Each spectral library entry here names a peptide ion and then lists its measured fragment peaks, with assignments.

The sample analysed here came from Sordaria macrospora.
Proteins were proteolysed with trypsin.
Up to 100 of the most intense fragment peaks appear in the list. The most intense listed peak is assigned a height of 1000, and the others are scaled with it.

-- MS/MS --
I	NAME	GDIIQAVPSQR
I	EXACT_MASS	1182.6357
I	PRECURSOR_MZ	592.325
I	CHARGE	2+
|| ProductMz || Abundance || assignment ||
|| 84.045 || 12 || immonium Q-NH3 ||
|| 86.097 || 710 || immonium L/I ||
|| 101.072 || 45 || immonium Q ||
|| 120.081 || 33 ||  ||
|| 126.478 || 12 ||  ||
|| 131.118 || 11 ||  ||
|| 136.076 || 43 ||  ||
|| 175.119 || 65 || y1 ||
|| 199.181 || 47 ||  ||
|| 200.103 || 43 || internal-QA ||
|| 240.133 || 22 ||  ||
|| 242.149 || 94 || internal-IQ ||
|| 244.136 || 18 ||  ||
|| 258.145 || 77 || a3 ||
|| 283.143 || 44 ||  ||
|| 286.139 || 490 || b3 ||
|| 299.172 || 37 || internal-QAV ||
|| 301.114 || 14 ||  ||
|| 313.188 || 55 || internal-IQA ||
|| 353.220 || 10 ||  ||
|| 355.233 || 17 || internal-IIQ ||
|| 371.229 || 51 || a4 ||
|| 384.211 || 55 || y7-H2O++ ||
|| 390.209 || 21 || y3 ||
|| 399.223 || 57 || b4 ||
|| 414.199 || 37 ||  ||
|| 443.067 || 10 ||  ||
|| 453.208 || 11 ||  ||
|| 456.250 || 11 ||  ||
|| 467.227 || 11 ||  ||
|| 468.206 || 20 ||  ||
|| 469.252 || 22 || y4-H2O ||
|| 470.235 || 139 || y4-NH3 ||
|| 485.238 || 22 ||  ||
|| 487.262 || 1000 || y4 ||
|| 558.334 || 15 ||  ||
|| 567.276 || 12 ||  ||
|| 586.331 || 350 || y5 ||
|| 598.315 || 23 || b6 ||
|| 657.368 || 658 || y6 ||
|| 744.400 || 23 ||  ||
|| 745.399 || 43 ||  ||
|| 767.411 || 63 || y7-H2O ||
|| 768.398 || 162 || y7-NH3 ||
|| 785.426 || 870 || y7 ||
|| 873.458 || 50 ||  ||
|| 898.515 || 161 || y8 ||
How sure: almost certain, 99%

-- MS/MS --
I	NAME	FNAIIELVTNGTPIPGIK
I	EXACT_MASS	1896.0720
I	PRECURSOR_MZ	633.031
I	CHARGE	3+
|| ProductMz || Abundance || assignment ||
|| 136.075 || 43 ||  ||
|| 147.113 || 56 || y1 ||
|| 155.082 || 39 || internal-PG ||
|| 157.134 || 35 ||  ||
|| 183.149 || 52 || internal-PI-CO ||
|| 185.164 || 72 ||  ||
|| 186.086 || 27 || internal-NA ||
|| 211.142 || 35 || internal-PI ||
|| 215.141 || 37 || internal-IE-CO ||
|| 217.097 || 43 ||  ||
|| 243.133 || 109 || internal-IE ||
|| 262.118 || 306 || b2 ||
|| 268.167 || 49 || internal-IPG ||
|| 299.172 || 34 || internal-NAI ||
|| 301.785 || 51 ||  ||
|| 333.156 || 313 || b3 ||
|| 356.221 || 65 ||  ||
|| 379.332 || 35 ||  ||
|| 401.215 || 61 ||  ||
|| 414.269 || 1000 || y4 ||
|| 431.187 || 56 ||  ||
|| 446.238 || 57 || b4 ||
|| 524.896 || 37 ||  ||
|| 535.872 || 34 ||  ||
|| 559.326 || 40 || b5 ||
|| 624.407 || 498 || y6 ||
|| 688.367 || 97 || b6 ||
|| 690.386 || 42 ||  ||
|| 782.472 || 107 || y8 ||
|| 896.507 || 60 || y9 ||
|| 980.545 || 157 || y10-NH3 ||
|| 997.563 || 82 || y10 ||
|| 1079.614 || 51 || y11-NH3 ||
How sure: almost certain, 99%

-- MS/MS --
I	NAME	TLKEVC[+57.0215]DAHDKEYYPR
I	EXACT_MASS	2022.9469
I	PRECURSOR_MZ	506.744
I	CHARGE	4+
|| ProductMz || Abundance || assignment ||
|| 141.102 || 20 ||  ||
|| 147.113 || 17 ||  ||
|| 155.118 || 14 ||  ||
|| 158.092 || 11 || y1-NH3 ||
|| 169.097 || 30 ||  ||
|| 169.133 || 12 ||  ||
|| 173.128 || 16 ||  ||
|| 175.119 || 97 || y1 ||
|| 183.113 || 23 ||  ||
|| 187.144 || 281 || a2 ||
|| 200.139 || 73 ||  ||
|| 201.123 || 32 ||  ||
|| 209.103 || 16 ||  ||
|| 210.025 || 15 ||  ||
|| 213.087 || 18 ||  ||
|| 215.139 || 33 || b2 ||
|| 226.118 || 10 ||  ||
|| 235.118 || 36 ||  ||
|| 240.134 || 22 ||  ||
|| 253.093 || 14 ||  ||
|| 255.145 || 27 || y2-NH3 ||
|| 272.172 || 144 || y2 ||
|| 285.228 || 18 ||  ||
|| 288.203 || 165 ||  ||
|| 312.178 || 53 ||  ||
|| 370.179 || 15 ||  ||
|| 394.206 || 26 ||  ||
|| 407.728 || 26 ||  ||
|| 411.246 || 93 ||  ||
|| 435.235 || 80 || y3 ||
|| 463.229 || 15 ||  ||
|| 472.276 || 21 || b4 ||
|| 502.741 || 14 ||  ||
|| 524.331 || 44 ||  ||
|| 526.251 || 67 ||  ||
|| 528.760 || 19 ||  ||
|| 532.268 || 30 ||  ||
|| 550.262 || 16 ||  ||
|| 554.766 || 20 ||  ||
|| 555.579 || 26 ||  ||
|| 590.282 || 16 ||  ||
|| 598.295 || 144 || y4 ||
|| 598.603 || 40 ||  ||
|| 604.281 || 72 ||  ||
|| 632.273 || 26 ||  ||
|| 635.357 || 27 ||  ||
|| 645.356 || 79 ||  ||
|| 652.389 || 28 ||  ||
|| 691.345 || 14 ||  ||
|| 716.397 || 73 ||  ||
|| 717.390 || 19 ||  ||
|| 725.378 || 18 ||  ||
|| 727.328 || 115 ||  ||
|| 727.812 || 59 ||  ||
|| 751.342 || 13 ||  ||
|| 777.346 || 36 ||  ||
|| 813.447 || 1000 ||  ||
|| 832.865 || 34 ||  ||
|| 833.350 || 11 ||  ||
|| 841.373 || 29 || y13++ ||
|| 841.870 || 70 ||  ||
|| 855.434 || 74 || y6 ||
|| 866.358 || 15 ||  ||
|| 970.463 || 94 || y7 ||
|| 977.400 || 12 ||  ||
|| 994.417 || 14 ||  ||
|| 1107.512 || 79 || y8 ||
|| 1178.554 || 104 || y9 ||
|| 1293.585 || 52 || y10 ||
|| 1356.611 || 13 ||  ||
|| 1419.610 || 12 ||  ||
|| 1436.592 || 20 || y11-NH3 ||
|| 1500.736 || 36 ||  ||
|| 1552.680 || 51 || y12 ||
|| 1809.825 || 76 || y14 ||
|| 1923.901 || 25 ||  ||
|| 2024.962 || 75 ||  ||
How sure: almost certain, 99%

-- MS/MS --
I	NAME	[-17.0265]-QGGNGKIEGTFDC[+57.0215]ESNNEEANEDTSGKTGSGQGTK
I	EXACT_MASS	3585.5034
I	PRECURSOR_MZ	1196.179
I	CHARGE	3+
|| ProductMz || Abundance || assignment ||
|| 248.155 || 78 ||  ||
|| 283.140 || 42 ||  ||
|| 295.102 || 41 ||  ||
|| 301.836 || 36 ||  ||
|| 305.182 || 293 || y3 ||
|| 340.124 || 69 || b4 ||
|| 340.163 || 59 ||  ||
|| 379.132 || 71 || b5-H2O ||
|| 397.145 || 527 || b5 ||
|| 414.172 || 77 ||  ||
|| 433.241 || 38 || y4 ||
|| 490.265 || 219 || y5 ||
|| 507.230 || 268 || b6-H2O ||
|| 508.215 || 637 || b6-NH3 ||
|| 525.239 || 165 || b6 ||
|| 554.782 || 134 || y12++ ||
|| 577.293 || 105 || y6 ||
|| 603.293 || 42 || y13-H2O++ ||
|| 610.329 || 93 || a7 ||
|| 612.292 || 100 || y13++ ||
|| 619.248 || 47 ||  ||
|| 620.314 || 291 || b7-H2O ||
|| 621.305 || 117 || b7-NH3 ||
|| 634.315 || 485 || y7 ||
|| 636.267 || 35 ||  ||
|| 638.328 || 925 || b7 ||
|| 717.349 || 72 || y8-H2O ||
|| 735.362 || 1000 || y8 ||
|| 749.368 || 39 || b8-H2O ||
|| 767.369 || 682 || b8 ||
|| 824.384 || 119 || b9 ||
|| 834.373 || 47 ||  ||
|| 863.451 || 111 || y9 ||
|| 902.446 || 37 ||  ||
|| 907.421 || 149 || b10-H2O ||
|| 920.479 || 427 || y10 ||
|| 925.429 || 72 || b10 ||
|| 946.416 || 38 || y19-H2O++ ||
|| 960.879 || 39 || b18++ ||
|| 1007.513 || 315 || y11 ||
|| 1008.504 || 144 ||  ||
|| 1012.946 || 42 ||  ||
|| 1054.478 || 196 || b11-H2O ||
|| 1072.508 || 73 || b11 ||
|| 1108.562 || 508 || y12 ||
|| 1169.510 || 37 || b12-H2O ||
|| 1170.530 || 65 || b12-NH3 ||
|| 1182.451 || 37 || b22++ ||
|| 1185.138 || 45 ||  ||
|| 1187.541 || 392 || b12 ||
|| 1188.520 || 213 ||  ||
|| 1191.137 || 38 ||  ||
|| 1205.546 || 48 ||  ||
|| 1223.586 || 545 || y13 ||
|| 1249.993 || 37 ||  ||
|| 1258.009 || 48 || y24++ ||
|| 1258.492 || 87 ||  ||
|| 1334.613 || 72 || y14-H2O ||
|| 1344.602 || 37 ||  ||
|| 1352.618 || 237 || y14 ||
|| 1393.543 || 42 ||  ||
|| 1448.629 || 102 ||  ||
|| 1450.611 || 41 ||  ||
|| 1466.616 || 436 ||  ||
|| 1466.667 || 204 || y15 ||
|| 1467.068 || 66 ||  ||
|| 1467.682 || 224 || y15 isotope ||
|| 1475.112 || 52 || y28++ ||
|| 1475.578 || 455 ||  ||
|| 1477.583 || 42 ||  ||
|| 1520.675 || 101 || y16-NH3 ||
|| 1523.123 || 52 || y29-NH3++ ||
|| 1523.574 || 48 ||  ||
|| 1531.652 || 52 || y29++ ||
|| 1532.119 || 219 ||  ||
|| 1532.590 || 49 ||  ||
|| 1537.704 || 546 || y16 ||
|| 1545.587 || 43 ||  ||
|| 1563.616 || 91 || b15 ||
|| 1649.704 || 45 || y17-NH3 ||
|| 1666.750 || 271 || y17 ||
|| 1667.719 || 162 ||  ||
|| 1677.654 || 240 || b16 ||
|| 1791.704 || 52 || b17 ||
|| 1795.770 || 76 || y18 ||
|| 1908.832 || 39 ||  ||
|| 1919.739 || 58 ||  ||
|| 1920.767 || 98 || b18 ||
|| 2022.834 || 39 ||  ||
|| 2048.758 || 92 ||  ||
|| 2049.789 || 98 || b19 ||
|| 2109.913 || 37 ||  ||
|| 2110.904 || 254 || y21 ||
|| 2120.821 || 44 || b20 ||
|| 2399.965 || 498 || y23 ||
|| 2477.983 || 37 ||  ||
|| 2478.920 || 135 || b23 ||
|| 2662.042 || 216 || y25 ||
|| 2820.112 || 698 || y27 ||
|| 3568.457 || 819 ||  ||
How sure: almost certain, 99%

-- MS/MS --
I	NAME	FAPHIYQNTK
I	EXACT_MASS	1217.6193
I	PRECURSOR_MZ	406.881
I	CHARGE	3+
|| ProductMz || Abundance || assignment ||
|| 86.096 || 48 || immonium L/I ||
|| 103.054 || 16 ||  ||
|| 110.071 || 103 || immonium H ||
|| 120.081 || 1000 || immonium F ||
|| 129.103 || 51 || y1-H2O ||
|| 130.086 || 27 || y1-NH3 ||
|| 136.076 || 27 || immonium Y ||
|| 141.102 || 29 ||  ||
|| 147.112 || 38 || y1 ||
|| 162.103 || 12 ||  ||
|| 166.061 || 73 ||  ||
|| 191.118 || 239 || a2 ||
|| 207.124 || 65 || internal-PH-CO ||
|| 219.113 || 59 || b2 ||
|| 223.155 || 74 || internal-HI-CO ||
|| 235.119 || 298 || internal-PH ||
|| 248.161 || 38 || y2 ||
|| 251.150 || 53 || internal-HI ||
|| 288.146 || 14 ||  ||
|| 292.129 || 20 || internal-YQ ||
|| 306.156 || 28 || internal-APH ||
|| 348.204 || 28 || internal-PHI ||
|| 362.204 || 41 || y3 ||
|| 419.242 || 12 || internal-APHI ||
|| 453.225 || 19 || b4 ||
|| 457.227 || 12 ||  ||
|| 472.252 || 18 || y4-H2O ||
|| 473.235 || 35 || y4-NH3 ||
|| 490.262 || 30 || y4 ||
|| 500.765 || 124 || y8++ ||
|| 536.282 || 13 || y9++ ||
|| 635.305 || 10 ||  ||
|| 653.326 || 266 || y5 ||
|| 748.398 || 13 || y6-H2O ||
|| 749.387 || 15 || y6-NH3 ||
|| 753.375 || 12 ||  ||
|| 766.408 || 264 || y6 ||
|| 903.469 || 385 || y7 ||
How sure: almost certain, 99%

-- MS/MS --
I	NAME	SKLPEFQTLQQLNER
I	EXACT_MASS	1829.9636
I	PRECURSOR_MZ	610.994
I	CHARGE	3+
|| ProductMz || Abundance || assignment ||
|| 129.065 || 25 ||  ||
|| 129.102 || 325 ||  ||
|| 136.076 || 116 ||  ||
|| 143.118 || 58 ||  ||
|| 147.112 || 31 ||  ||
|| 171.113 || 80 ||  ||
|| 175.119 || 155 || y1 ||
|| 181.097 || 26 ||  ||
|| 185.092 || 33 ||  ||
|| 187.144 || 66 || internal-TL-CO ||
|| 197.129 || 32 || internal-TL-H2O ||
|| 199.107 || 61 || b2-NH3 ||
|| 212.103 || 43 ||  ||
|| 215.139 || 39 || internal-TL ||
|| 216.134 || 226 || b2 ||
|| 227.102 || 151 || internal-PE ||
|| 240.097 || 39 ||  ||
|| 242.149 || 44 || internal-LQ ||
|| 257.126 || 29 || internal-QQ ||
|| 270.180 || 58 ||  ||
|| 276.133 || 45 || internal-FQ ||
|| 280.165 || 43 ||  ||
|| 294.180 || 29 ||  ||
|| 298.176 || 77 ||  ||
|| 299.206 || 27 ||  ||
|| 304.161 || 51 || y2 ||
|| 311.207 || 112 || b3-H2O ||
|| 314.181 || 33 ||  ||
|| 315.176 || 23 ||  ||
|| 329.218 || 153 || b3 ||
|| 340.187 || 23 || internal-LPE ||
|| 369.249 || 40 ||  ||
|| 374.173 || 58 || internal-PEF ||
|| 385.201 || 83 || y6-H2O++ ||
|| 385.691 || 23 || y6-NH3++ ||
|| 388.727 || 27 ||  ||
|| 391.195 || 27 ||  ||
|| 395.239 || 41 ||  ||
|| 397.240 || 47 ||  ||
|| 401.177 || 41 || y3-NH3 ||
|| 418.204 || 181 || y3 ||
|| 457.244 || 52 || b8-H2O++ ||
|| 466.247 || 33 || b8++ ||
|| 496.276 || 23 ||  ||
|| 502.228 || 95 || internal-PEFQ ||
|| 508.234 || 28 ||  ||
|| 531.287 || 344 || y4 ||
|| 547.290 || 46 ||  ||
|| 555.314 || 90 || b5 ||
|| 568.350 || 21 ||  ||
|| 570.288 || 30 ||  ||
|| 579.288 || 93 ||  ||
|| 585.262 || 78 ||  ||
|| 597.405 || 81 ||  ||
|| 603.272 || 30 || internal-PEFQT ||
|| 615.313 || 47 ||  ||
|| 621.316 || 62 ||  ||
|| 628.377 || 294 ||  ||
|| 641.335 || 113 || y5-H2O ||
|| 642.321 || 108 || y5-NH3 ||
|| 643.344 || 27 ||  ||
|| 656.382 || 25 ||  ||
|| 659.346 || 604 || y5 ||
|| 684.367 || 23 || b6-H2O ||
|| 698.346 || 71 ||  ||
|| 702.385 || 77 || b6 ||
|| 708.297 || 39 ||  ||
|| 716.358 || 57 || internal-PEFQTL ||
|| 720.384 || 33 ||  ||
|| 731.351 || 29 ||  ||
|| 734.365 || 28 ||  ||
|| 752.370 || 90 ||  ||
|| 753.361 || 26 ||  ||
|| 769.388 || 73 || y6-H2O ||
|| 770.376 || 281 || y6-NH3 ||
|| 775.432 || 160 ||  ||
|| 784.438 || 42 ||  ||
|| 787.405 || 1000 || y6 ||
|| 802.390 || 65 ||  ||
|| 830.435 || 93 || b7 ||
|| 848.439 || 36 ||  ||
|| 865.442 || 38 ||  ||
|| 887.467 || 21 ||  ||
|| 900.488 || 221 || y7 ||
|| 901.474 || 36 ||  ||
|| 913.477 || 167 || b8-H2O ||
|| 914.462 || 42 || b8-NH3 ||
|| 930.570 || 29 ||  ||
|| 931.483 || 193 || b8 ||
|| 957.523 || 24 ||  ||
|| 958.466 || 51 ||  ||
|| 984.501 || 53 || y8-NH3 ||
|| 1001.534 || 267 || y8 ||
|| 1026.553 || 23 || b9-H2O ||
|| 1044.565 || 69 || b9 ||
|| 1074.538 || 52 ||  ||
|| 1129.582 || 38 || y9 ||
|| 1172.618 || 23 || b10 ||
|| 1276.656 || 48 || y10 ||
|| 1484.766 || 26 ||  ||
How sure: almost certain, 99%